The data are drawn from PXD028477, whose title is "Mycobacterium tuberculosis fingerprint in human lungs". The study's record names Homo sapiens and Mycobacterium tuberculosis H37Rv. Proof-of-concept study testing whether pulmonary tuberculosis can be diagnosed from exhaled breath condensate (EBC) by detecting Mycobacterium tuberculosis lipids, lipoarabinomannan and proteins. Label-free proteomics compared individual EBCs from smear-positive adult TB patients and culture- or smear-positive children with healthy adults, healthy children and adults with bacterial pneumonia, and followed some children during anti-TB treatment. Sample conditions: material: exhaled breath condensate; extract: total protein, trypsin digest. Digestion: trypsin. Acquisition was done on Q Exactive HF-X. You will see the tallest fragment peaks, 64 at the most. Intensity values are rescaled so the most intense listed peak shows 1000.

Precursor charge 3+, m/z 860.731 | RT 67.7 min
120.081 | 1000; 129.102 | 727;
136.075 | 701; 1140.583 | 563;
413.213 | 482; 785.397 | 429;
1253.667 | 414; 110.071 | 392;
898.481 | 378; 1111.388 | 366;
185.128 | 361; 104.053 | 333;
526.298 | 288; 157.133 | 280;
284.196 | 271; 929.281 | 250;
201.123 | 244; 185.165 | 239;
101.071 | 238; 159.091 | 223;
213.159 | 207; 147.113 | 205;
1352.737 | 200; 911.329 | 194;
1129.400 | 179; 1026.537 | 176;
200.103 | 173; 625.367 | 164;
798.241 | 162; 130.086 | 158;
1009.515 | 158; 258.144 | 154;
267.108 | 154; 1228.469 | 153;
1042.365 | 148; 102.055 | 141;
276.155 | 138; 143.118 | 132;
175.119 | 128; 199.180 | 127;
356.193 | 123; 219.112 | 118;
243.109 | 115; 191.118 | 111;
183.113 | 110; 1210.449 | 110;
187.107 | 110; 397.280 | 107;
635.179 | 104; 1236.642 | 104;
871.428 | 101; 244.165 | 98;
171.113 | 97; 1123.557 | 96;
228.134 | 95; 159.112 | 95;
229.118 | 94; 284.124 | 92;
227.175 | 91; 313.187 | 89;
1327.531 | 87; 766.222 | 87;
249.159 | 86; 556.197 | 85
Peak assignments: 147.113 (y1 +K) | 276.155 (y2 +E) | 413.213 (y3 +H) | 526.298 (y4 +L) | 625.367 (y5 +V) | 313.187 (y5 2+) | 785.397 (y6 +C[+57.0215]) | 898.481 (y7 +L) | 1026.537 (y8 +Q) | 1140.583 (y9 +N) | 1253.667 (y10 +L) | 1352.737 (y11 +V) | 766.222 (b6) | 929.281 (b7 +Y) | 1042.365 (b8 +L) | 1129.400 (b9 +S) | 1228.469 (b10 +V) | 1327.531 (b11 +V) | 129.102 (y1-H2O) | 130.086 (y1-NH3) | 258.144 (y2-H2O) | 1009.515 (y8-NH3) | 1123.557 (y9-NH3) | 1236.642 (y10-NH3) | 1111.388 (b9-H2O) | 1210.449 (b10-H2O) | 159.112 (internal SV-CO) | 183.113 (internal LS-H2O) | 185.165 (internal VL-CO) | 187.107 (internal SV) | 201.123 (internal LS) | 213.159 (internal VL) | 228.134 (internal LN) | 243.109 (internal NQ) | 267.108 (internal HE) | 356.193 (internal LNQ) | 635.179 (internal PC[+119.0041]AED) | 798.241 (internal PC[+119.0041]AEDY) | 101.071 (imm Q) | 102.055 (imm E) | 104.053 (imm M) | 110.071 (imm H) | 136.075 (imm Y)
Proposed sequence: MPC[+119.0041]AEDYLSVVLNQLC[+57.0215]VLHEK [80%] / none of these [20%]
Observed mass: 2579.171 Da